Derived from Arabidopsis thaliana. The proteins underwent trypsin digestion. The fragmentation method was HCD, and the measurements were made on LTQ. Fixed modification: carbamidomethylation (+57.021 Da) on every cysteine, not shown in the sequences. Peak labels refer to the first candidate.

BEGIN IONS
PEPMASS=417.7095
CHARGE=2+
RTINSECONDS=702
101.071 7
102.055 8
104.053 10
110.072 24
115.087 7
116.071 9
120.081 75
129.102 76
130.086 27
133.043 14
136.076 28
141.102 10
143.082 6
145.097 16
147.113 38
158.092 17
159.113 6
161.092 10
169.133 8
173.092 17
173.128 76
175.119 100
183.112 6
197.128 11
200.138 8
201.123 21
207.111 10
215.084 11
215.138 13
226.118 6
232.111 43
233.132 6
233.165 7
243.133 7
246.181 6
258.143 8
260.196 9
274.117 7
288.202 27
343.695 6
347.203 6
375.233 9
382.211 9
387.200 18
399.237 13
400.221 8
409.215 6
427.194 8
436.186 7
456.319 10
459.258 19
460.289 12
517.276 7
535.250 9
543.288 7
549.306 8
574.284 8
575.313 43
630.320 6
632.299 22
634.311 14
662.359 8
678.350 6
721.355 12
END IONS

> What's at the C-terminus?
R, arginine.

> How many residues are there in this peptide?
7 residues long.

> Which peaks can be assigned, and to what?
175.12 y1 +R; 347.20 y3 +TA; 460.29 y4 +L; 575.31 y5 +D; 158.09 y1-NH3; 133.04 a1; 232.11 a2

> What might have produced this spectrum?
CVDLTAR, 98%

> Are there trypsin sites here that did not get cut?
Missed cleavages: none.

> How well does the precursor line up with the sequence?
Against the calculated m/z of 417.7105, the error is -2.5 ppm.